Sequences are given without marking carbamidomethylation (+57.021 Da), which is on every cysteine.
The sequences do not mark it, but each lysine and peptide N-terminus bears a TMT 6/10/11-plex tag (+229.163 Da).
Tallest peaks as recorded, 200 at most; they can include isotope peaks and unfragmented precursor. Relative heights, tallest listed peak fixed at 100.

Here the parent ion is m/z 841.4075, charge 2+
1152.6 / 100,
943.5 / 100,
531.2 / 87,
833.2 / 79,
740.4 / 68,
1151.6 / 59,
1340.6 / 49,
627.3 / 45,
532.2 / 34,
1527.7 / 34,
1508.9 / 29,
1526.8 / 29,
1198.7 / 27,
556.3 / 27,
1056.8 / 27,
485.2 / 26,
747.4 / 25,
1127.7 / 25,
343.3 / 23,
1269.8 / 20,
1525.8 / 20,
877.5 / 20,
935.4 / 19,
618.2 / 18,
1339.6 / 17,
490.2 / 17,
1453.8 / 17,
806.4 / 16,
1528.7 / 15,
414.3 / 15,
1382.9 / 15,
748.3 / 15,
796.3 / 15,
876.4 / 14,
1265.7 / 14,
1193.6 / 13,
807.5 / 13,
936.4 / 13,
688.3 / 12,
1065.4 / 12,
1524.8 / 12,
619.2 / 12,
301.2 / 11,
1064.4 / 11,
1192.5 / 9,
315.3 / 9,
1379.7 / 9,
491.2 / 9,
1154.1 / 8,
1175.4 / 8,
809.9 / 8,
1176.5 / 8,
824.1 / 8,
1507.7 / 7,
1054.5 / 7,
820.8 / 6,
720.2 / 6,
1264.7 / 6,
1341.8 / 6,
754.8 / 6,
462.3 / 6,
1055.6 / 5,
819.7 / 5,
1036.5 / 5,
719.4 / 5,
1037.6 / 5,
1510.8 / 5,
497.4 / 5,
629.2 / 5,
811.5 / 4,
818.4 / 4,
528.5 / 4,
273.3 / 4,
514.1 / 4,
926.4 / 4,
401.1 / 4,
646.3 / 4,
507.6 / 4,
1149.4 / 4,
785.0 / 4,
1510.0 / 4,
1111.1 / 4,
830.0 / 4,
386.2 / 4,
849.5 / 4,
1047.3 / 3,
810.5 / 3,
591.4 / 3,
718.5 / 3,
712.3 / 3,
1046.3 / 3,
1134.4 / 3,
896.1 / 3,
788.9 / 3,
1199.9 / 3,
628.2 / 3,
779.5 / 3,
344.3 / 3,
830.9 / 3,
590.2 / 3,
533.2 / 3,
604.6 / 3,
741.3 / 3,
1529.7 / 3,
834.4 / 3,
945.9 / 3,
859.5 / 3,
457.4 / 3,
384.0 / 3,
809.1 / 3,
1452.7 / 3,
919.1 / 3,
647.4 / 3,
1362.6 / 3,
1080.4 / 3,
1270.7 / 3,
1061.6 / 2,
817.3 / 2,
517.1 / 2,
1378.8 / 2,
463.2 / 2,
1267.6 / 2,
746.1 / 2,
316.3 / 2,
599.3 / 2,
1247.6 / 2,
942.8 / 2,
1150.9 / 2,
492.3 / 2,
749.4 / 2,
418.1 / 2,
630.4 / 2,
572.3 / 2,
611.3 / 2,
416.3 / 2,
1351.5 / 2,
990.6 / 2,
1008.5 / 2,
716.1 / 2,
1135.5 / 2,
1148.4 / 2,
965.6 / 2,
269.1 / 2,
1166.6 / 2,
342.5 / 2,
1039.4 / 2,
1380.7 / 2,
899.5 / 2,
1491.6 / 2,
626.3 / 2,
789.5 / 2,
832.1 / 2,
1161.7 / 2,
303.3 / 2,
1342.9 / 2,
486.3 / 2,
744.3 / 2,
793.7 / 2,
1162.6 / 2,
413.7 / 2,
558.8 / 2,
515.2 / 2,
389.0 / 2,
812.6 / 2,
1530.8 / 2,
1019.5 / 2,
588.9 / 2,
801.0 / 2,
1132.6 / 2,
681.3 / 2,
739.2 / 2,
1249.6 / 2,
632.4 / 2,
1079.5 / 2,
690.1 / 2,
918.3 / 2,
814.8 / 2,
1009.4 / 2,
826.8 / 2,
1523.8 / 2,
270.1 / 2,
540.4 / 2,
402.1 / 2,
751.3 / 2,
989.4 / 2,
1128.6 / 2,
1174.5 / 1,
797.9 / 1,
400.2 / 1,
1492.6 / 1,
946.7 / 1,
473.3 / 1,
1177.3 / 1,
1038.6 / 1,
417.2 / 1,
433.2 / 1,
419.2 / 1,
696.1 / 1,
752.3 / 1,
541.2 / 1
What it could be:
1) LFQEECDLNER	0.99
PTMs: only the fixed ones | Chemical formula: C68[13C]4H113N18[15N]O25S | Explained intensity: 25% | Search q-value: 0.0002 | Protein: Coiled-coil domain-containing protein (DUF2037) (PAPYR_3287, A0ABQ8UQC3) | Residues: 659-669 | Measured neutral mass: 1680.800 Da | Order not fixed by the main ion series: N9-E10
Fragment matches:
418.1 → y3
531.2 → y4
646.3 → y5
806.4 → y6
935.4 → y7
1064.4 → y8
1192.5 → y9
1339.6 → y10
343.3 → b1
490.2 → b2
618.2 → b3
747.4 → b4
876.4 → b5
1036.5 → b6
1151.6 → b7
1264.7 → b8
1507.7 → b10
1046.3 → y8-H2O
1175.4 → y9-NH3
859.5 → b5-NH3
1134.4 → b7-NH3
1247.6 → b8-NH3
315.3 → a1
462.3 → a2
719.4 → a4
532.2 → y4 13C
748.3 → b4 13C
936.4 → y7 13C
1135.5 → b7-NH3 13C

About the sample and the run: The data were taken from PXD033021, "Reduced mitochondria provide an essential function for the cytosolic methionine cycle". Sampled organism(s): Paratrimastix pyriformis. The sample: material: cells; tmt channels: differential centrifugation subcellular fractions (LOPIT). The digesting enzyme was trypsin. For these measurements the instrument was Orbitrap Fusion and fragmentation was done by CID. Fragment masses are of low resolution, good to about 0.5 m/z.